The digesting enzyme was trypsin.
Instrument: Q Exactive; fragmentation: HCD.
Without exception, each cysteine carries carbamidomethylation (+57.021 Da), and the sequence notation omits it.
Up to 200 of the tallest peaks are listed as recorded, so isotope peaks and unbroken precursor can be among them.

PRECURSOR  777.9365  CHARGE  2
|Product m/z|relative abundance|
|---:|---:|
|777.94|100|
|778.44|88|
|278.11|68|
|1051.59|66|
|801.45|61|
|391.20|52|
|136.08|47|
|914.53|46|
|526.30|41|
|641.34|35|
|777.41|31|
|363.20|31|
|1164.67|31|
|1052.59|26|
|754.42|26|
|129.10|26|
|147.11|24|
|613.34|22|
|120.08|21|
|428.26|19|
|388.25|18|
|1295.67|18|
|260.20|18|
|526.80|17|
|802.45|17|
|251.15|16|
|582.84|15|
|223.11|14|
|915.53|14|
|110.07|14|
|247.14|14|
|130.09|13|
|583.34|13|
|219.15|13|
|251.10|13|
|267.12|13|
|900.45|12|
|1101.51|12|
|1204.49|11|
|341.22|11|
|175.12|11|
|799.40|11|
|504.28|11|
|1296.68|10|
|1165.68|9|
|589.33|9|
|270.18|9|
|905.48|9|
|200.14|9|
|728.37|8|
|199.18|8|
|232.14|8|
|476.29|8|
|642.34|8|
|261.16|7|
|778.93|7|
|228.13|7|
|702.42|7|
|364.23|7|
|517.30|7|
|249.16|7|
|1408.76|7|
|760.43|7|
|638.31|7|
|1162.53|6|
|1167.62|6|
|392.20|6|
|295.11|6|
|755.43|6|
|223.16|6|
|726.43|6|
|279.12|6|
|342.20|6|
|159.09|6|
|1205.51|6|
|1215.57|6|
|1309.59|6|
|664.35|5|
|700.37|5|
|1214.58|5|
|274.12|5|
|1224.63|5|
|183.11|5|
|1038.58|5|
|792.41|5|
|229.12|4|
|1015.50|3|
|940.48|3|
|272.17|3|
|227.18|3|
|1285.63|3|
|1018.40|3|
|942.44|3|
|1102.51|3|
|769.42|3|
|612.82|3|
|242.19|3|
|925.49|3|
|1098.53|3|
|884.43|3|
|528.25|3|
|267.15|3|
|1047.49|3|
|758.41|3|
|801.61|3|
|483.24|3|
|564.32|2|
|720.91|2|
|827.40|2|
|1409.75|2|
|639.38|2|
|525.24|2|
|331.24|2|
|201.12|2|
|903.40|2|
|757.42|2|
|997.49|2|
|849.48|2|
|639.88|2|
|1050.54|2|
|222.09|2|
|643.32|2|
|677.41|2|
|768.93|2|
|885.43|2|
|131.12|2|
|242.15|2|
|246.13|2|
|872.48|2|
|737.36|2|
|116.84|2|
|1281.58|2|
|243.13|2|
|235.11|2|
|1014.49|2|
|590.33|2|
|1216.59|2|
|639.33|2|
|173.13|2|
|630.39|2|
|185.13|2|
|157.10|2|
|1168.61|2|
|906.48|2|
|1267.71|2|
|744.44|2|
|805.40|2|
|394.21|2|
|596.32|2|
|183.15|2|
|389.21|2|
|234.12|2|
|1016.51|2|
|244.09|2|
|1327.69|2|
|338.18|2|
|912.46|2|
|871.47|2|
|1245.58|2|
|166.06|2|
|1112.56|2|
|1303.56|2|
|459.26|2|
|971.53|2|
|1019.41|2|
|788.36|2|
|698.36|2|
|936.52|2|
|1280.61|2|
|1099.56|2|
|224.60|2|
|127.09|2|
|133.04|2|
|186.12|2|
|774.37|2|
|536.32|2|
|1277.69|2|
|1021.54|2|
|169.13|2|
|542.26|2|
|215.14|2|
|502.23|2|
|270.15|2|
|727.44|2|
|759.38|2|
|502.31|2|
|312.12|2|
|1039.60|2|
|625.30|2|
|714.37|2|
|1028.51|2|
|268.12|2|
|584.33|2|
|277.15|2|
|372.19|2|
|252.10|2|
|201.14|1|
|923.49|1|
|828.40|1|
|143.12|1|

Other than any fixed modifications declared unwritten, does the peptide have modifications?
No, none to report.

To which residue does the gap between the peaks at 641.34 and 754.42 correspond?
Taking the difference yields 113.08, in agreement with leucine or isoleucine (L/I), residue mass 113.08.

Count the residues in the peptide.
A total of 15 residues.

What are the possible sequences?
{"GGYIIHIGNLEGALK": "99%"}

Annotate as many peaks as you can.
777.94 -> precursor 2+, 778.44 -> precursor 2+ isotope, 278.11 -> b3, 1051.59 -> y10, 801.45 -> y8, 391.20 -> b4, 136.08 -> immonium Y, 914.53 -> y9, 526.30 -> y10 2+, 641.34 -> b6, 363.20 -> a4, 1164.67 -> y11, 1052.59 -> y10 isotope, 754.42 -> b7, 129.10 -> y1-H2O, 147.11 -> y1, 613.34 -> a6, 388.25 -> y4, 1295.67 -> b13, 260.20 -> y2, 526.80 -> y10 2+ isotope, 802.45 -> y8 isotope, 251.15 -> internal IH, 582.84 -> y11 2+, 915.53 -> y9 isotope, 110.07 -> immonium H, 130.09 -> y1-NH3, 583.34 -> y11 2+ isotope, 504.28 -> b5, 1296.68 -> b13 isotope, 1165.68 -> y11 isotope, 200.14 -> internal NL-CO, 199.18 -> internal II-CO, 476.29 -> a5, 642.34 -> b6 isotope, 228.13 -> internal NL, 364.23 -> internal IIH, 517.30 -> y5, 249.16 -> internal YI-CO, 1408.76 -> b14, 1167.62 -> b11, 392.20 -> b4 isotope, 755.43 -> b7 isotope, 223.16 -> internal IH-CO, 726.43 -> a7, 279.12 -> b3 isotope, 1224.63 -> b12, 1038.58 -> b10, 227.18 -> internal II, 769.42 -> precursor-NH3 2+, 242.19 -> y2-H2O, 925.49 -> b9, 720.91 -> y13 2+, 639.38 -> y12 2+, 331.24 -> y3, 639.88 -> y12 2+ isotope, 768.93 -> precursor-H2O 2+, 242.15 -> internal GAL, 243.13 -> internal LE, 185.13 -> internal AL, 1021.54 -> b10-NH3, 215.14 -> internal LE-CO, 727.44 -> a7 isotope, 277.15 -> internal YI, 201.14 -> internal NL-CO isotope